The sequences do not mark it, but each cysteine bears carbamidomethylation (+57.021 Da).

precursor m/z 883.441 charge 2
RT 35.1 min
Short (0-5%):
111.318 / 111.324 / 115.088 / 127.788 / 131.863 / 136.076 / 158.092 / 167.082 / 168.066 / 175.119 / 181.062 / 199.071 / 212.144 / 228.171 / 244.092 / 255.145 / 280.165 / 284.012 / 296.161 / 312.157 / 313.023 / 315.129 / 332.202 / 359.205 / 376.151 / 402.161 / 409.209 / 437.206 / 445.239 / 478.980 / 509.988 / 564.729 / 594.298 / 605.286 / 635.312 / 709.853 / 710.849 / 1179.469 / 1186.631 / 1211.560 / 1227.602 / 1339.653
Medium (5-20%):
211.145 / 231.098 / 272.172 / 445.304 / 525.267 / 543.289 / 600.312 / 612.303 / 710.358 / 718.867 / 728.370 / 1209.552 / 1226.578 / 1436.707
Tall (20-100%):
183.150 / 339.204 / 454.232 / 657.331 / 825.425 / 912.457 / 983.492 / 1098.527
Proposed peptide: ESLPLQDASPAGGPSSPR (confidence 99%)
Modified residues: none | Theoretical neutral mass: 1764.8642 Da | Explained intensity: 85% | Protein: Tumor necrosis factor receptor superfamily member 8 (TNFRSF8, P28908) | Protein's organism: Homo sapiens | Stretches of unproven order: E1-L3, P14-S15
Ions assigned: 158.092 (y1-NH3+), 175.119 (y1+), 183.150 (int. LP-CO), 199.071 (b2-H2O+), 211.145 (int. LP), 244.092 (int. QD), 255.145 (y2-NH3+), 272.172 (y2+), 312.157 (b3-H2O+), 315.129 (int. QDA), 339.204 (int. PLQ), 359.205 (y3+), 402.161 (int. QDAS), 409.209 (b4-H2O+), 454.232 (int. PLQD), 525.267 (int. PLQDA), 543.289 (y5+), 600.312 (y6+), 605.286 (y13-NH3++), 612.303 (int. PLQDAS), 657.331 (y7+), 709.853 (y15-H2O++), 710.358 (y8-H2O+), 718.867 (y15++), 728.370 (y8+), 825.425 (y9+), 912.457 (y10+), 983.492 (y11+), 1098.527 (y12+), 1209.552 (y13-NH3+), 1226.578 (y13+), 1339.653 (y14+), 1436.707 (y15+)

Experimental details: Derived from Homo sapiens. Fragment ions were generated by HCD.